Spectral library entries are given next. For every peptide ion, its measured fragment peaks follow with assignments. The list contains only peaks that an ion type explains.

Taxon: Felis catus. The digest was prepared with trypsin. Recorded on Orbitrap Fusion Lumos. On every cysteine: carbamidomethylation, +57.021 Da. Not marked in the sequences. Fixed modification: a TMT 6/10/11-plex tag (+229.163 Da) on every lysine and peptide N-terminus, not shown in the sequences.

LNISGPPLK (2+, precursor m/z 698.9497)
230.170/1.000 "cleaved tag"
315.260/0.130 "a1"
343.254/0.247 "b1"
376.276/0.735 "y1"
457.297/0.344 "b2"
489.360/0.239 "y2"
542.386/0.194 "a3"
570.383/0.199 "b3"
586.413/0.127 "y3"
657.413/0.145 "b4"
683.466/0.307 "y4"
689.940/0.081 "precursor-H2O++"
690.437/0.115 "precursor-NH3++"
714.435/0.279 "b5"
740.487/0.359 "y5"
811.483/0.073 "b6"
827.520/0.396 "y6"
940.605/0.107 "y7"
1054.647/0.227 "y8"
Est. probability: 0.99

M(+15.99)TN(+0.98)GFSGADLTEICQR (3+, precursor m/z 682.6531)
101.071/0.182 "imm(Q)"
120.080/0.963 "imm(F)"
133.043/0.180 "imm(C(cam))"
175.118/0.405 "y1"
216.097/0.199 "int SGA"
230.169/0.833 "cleaved tag"
451.231/0.179 "y7-H2O++"
463.207/0.328 "y3"
478.246/0.310 "b2"
529.280/0.324 "b3-CH4SO"
576.291/0.601 "y4"
650.294/0.383 "b4"
705.335/0.486 "y5"
797.370/0.296 "b5"
806.380/1.000 "y6"
884.405/0.231 "b6"
919.462/0.459 "y7"
941.417/0.266 "b7"
1034.488/0.382 "y8"
1127.481/0.558 "b9"
Est. probability: 0.95

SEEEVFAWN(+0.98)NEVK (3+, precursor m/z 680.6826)
102.054/0.045 "imm(E)"
120.080/0.526 "imm(F)"
159.091/0.493 "imm(W)"
230.076/0.046 "int N(+0.98)N"
230.169/0.372 "cleaved tag"
302.113/0.059 "int WN(+0.98)"
376.275/0.852 "y1"
446.244/0.063 "b2"
475.343/0.556 "y2"
575.285/0.127 "b3"
586.374/0.045 "y3-H2O"
604.384/0.133 "y3"
676.333/0.092 "a4"
701.401/0.074 "y4-NH3"
704.328/0.794 "b4"
718.426/0.243 "y4"
775.402/0.123 "a5"
803.396/1.000 "b5"
816.428/0.134 "y5-NH3"
833.454/0.324 "y5"
922.469/0.071 "a6"
950.463/0.522 "b6"
1002.511/0.050 "y6-NH3"
1019.534/0.080 "y6"
1021.501/0.520 "b7"
Est. probability: 0.95